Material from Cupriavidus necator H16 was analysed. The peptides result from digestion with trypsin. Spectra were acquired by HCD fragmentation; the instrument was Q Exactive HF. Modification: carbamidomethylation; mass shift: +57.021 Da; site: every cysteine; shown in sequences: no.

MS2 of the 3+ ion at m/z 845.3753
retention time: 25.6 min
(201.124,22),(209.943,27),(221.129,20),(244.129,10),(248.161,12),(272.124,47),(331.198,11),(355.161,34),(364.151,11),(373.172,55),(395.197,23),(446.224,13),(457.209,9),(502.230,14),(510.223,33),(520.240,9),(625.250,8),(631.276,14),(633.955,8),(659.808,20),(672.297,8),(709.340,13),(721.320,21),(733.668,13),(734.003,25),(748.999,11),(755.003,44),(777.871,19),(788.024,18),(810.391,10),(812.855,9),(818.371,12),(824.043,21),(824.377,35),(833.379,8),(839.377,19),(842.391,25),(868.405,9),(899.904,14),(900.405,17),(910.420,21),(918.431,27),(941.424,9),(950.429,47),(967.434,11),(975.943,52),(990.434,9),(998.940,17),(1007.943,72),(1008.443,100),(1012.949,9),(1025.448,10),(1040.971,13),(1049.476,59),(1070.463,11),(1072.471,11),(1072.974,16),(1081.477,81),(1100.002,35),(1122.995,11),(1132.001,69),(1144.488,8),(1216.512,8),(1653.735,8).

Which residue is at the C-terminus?
Lysine, i.e. K.

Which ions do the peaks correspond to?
[(248.161, "y2 +TK"), (395.197, "y3 +M(ox)"), (510.223, "y4 +D"), (625.250, "y5 +D"), (839.377, "y7 +TI"), (910.420, "y8 +A"), (1025.448, "y9 +D"), (659.808, "y11^2+ +RH"), (709.340, "y12^2+ +V"), (777.871, "y13^2+ +H"), (842.391, "y14^2+ +E"), (899.904, "y15^2+ +D"), (950.429, "y16^2+ +T"), (1007.943, "y17^2+ +D"), (1081.477, "y18^2+ +F"), (1132.001, "y19^2+ +T"), (755.003, "y19^3+"), (788.024, "y20^3+ +V"), (272.124, "b3 +GDV"), (373.172, "b4 +T"), (520.240, "b5 +F"), (1216.512, "b11"), (812.855, "b14^2+ +RHD"), (1012.949, "b18^2+"), (1070.463, "b19^2+ +D"), (331.198, "y3-64"), (446.224, "y4-64"), (1144.488, "y10-18"), (810.391, "y14-64^2+"), (833.379, "y14-18^2+"), (918.431, "y16-64^2+"), (941.424, "y16-18^2+"), (975.943, "y17-64^2+"), (998.940, "y17-18^2+"), (1049.476, "y18-64^2+"), (1072.471, "y18-18^2+"), (1100.002, "y19-64^2+"), (1122.995, "y19-18^2+"), (355.161, "b4-18"), (502.230, "b5-18"), (244.129, "a3"), (824.043, "p-64^3+"), (201.124, "internal VT"), (364.151, "internal TFD"), (824.377, "p-64^3+ M+1"), (900.405, "y15^2+ M+1"), (1008.443, "y17^2+ M+1"), (1072.974, "y18-18^2+ M+1")]

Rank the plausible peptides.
{"GDVTFDTDEHVRHDATIDDM(ox)TK": "very high"}